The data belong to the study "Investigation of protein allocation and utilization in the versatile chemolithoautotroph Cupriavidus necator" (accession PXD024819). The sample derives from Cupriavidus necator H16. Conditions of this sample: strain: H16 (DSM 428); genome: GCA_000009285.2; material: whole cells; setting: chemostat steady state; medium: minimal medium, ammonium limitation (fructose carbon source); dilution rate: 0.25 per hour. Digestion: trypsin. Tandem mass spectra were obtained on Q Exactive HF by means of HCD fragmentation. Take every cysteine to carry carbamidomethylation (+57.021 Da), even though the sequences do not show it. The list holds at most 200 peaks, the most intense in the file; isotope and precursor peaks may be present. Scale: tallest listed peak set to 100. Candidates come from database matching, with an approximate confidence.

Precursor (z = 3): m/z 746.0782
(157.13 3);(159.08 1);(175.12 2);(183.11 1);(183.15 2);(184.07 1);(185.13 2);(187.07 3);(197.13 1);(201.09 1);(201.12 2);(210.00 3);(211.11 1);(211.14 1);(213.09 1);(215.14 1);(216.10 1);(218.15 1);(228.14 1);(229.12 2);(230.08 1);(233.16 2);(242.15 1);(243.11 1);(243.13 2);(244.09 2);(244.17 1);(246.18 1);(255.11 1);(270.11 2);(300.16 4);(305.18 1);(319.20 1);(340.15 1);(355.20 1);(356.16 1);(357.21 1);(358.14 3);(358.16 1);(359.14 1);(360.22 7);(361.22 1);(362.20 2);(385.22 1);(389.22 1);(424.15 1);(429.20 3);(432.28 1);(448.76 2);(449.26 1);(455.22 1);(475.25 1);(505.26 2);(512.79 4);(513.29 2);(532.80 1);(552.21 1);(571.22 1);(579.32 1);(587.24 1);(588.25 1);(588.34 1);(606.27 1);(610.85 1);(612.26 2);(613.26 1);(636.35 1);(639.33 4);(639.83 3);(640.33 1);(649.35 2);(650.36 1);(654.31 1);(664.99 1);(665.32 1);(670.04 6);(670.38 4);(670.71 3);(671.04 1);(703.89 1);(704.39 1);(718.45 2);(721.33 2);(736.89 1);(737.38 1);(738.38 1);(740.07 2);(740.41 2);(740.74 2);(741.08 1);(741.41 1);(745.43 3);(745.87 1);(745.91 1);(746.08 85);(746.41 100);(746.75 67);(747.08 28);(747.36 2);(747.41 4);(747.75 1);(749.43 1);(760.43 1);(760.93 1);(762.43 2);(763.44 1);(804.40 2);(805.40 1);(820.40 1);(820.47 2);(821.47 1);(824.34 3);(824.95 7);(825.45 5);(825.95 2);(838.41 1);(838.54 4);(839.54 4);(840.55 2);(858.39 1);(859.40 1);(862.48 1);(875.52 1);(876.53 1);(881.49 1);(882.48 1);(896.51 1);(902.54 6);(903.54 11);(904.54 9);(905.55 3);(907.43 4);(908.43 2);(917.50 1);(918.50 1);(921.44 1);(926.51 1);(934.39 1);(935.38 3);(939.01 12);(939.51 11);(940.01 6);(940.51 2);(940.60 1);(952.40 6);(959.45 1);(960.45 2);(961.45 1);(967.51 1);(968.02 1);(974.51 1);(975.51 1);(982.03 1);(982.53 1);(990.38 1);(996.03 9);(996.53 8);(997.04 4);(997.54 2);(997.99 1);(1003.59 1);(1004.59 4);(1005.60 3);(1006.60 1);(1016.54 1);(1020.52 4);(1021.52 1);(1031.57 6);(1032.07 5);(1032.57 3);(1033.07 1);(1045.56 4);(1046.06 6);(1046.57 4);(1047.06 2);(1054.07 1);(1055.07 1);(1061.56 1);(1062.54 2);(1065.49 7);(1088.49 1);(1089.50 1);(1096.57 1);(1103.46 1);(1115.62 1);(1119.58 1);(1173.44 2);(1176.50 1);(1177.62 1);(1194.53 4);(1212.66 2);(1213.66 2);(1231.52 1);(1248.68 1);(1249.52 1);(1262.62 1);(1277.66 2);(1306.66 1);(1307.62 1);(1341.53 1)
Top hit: IDRQVAAGGRPVWLEIDGGVK, 99%
Mods: none; Chemical formula: C99H162N30O29; Monoisotopic mass: 2235.2124 Da; Explained intensity: 62%; Bond coverage: 13 of 20; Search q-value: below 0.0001; From protein: Ribulose-phosphate 3-epimerase 2 (rpe2, Q04539); Order not shown by the fragments: I1-D2, V5-R10, P11-V12
Peak identities: 246.18 -> y2 | 360.22 -> y4 | 475.25 -> y5 | 588.34 -> y6 | 1016.54 -> y9 | 1212.66 -> y11 | 862.48 -> y17++ | 926.51 -> y18++ | 670.04 -> y19+++ | 229.12 -> b2 | 385.22 -> b3 | 512.79 -> b10++ | 610.85 -> b12++ | 703.89 -> b13++ | 760.43 -> b14++ | 824.95 -> b15++ | 881.49 -> b16++ | 939.01 -> b17++ | 967.51 -> b18++ | 996.03 -> b19++ | 1045.56 -> b20++ | 917.50 -> y18-H2O++ | 211.11 -> b2-H2O | 201.12 -> a2 | 740.07 -> precursor-H2O+++ | 746.08 -> precursor+++ | 230.08 -> int. DGG | 242.15 -> int. VAA | 340.15 -> int. EID-H2O | 358.16 -> int. EID | 361.22 -> y4 isotope | 513.29 -> b10++ isotope | 670.38 -> y19+++ isotope | 670.71 -> y19+++ 2nd isotope | 671.04 -> y19+++ 3rd isotope | 704.39 -> b13++ isotope | 740.41 -> precursor-H2O+++ isotope | 740.74 -> precursor-H2O+++ 2nd isotope | 741.08 -> precursor-H2O+++ 3rd isotope | 746.41 -> precursor+++ isotope | 746.75 -> precursor+++ 2nd isotope | 747.08 -> precursor+++ 3rd isotope | 760.93 -> b14++ isotope | 825.45 -> b15++ isotope | 825.95 -> b15++ 2nd isotope | 939.51 -> b17++ isotope | 940.01 -> b17++ 2nd isotope | 940.51 -> b17++ 3rd isotope | 968.02 -> b18++ isotope | 996.53 -> b19++ isotope | 1046.06 -> b20++ isotope | 1046.57 -> b20++ 2nd isotope | 1047.06 -> b20++ 3rd isotope | 1213.66 -> y11 isotope
Probable co-eluting peptide: GANDQTPIIM[Oxidation]LTAK [z=2] - 218.15 -> y2 | 243.11 -> b3 | 319.20 -> y3 | 358.14 -> b4 | 432.28 -> y4 | 579.32 -> y5 | 587.24 -> b6 | 902.54 -> y8 | 1003.59 -> y9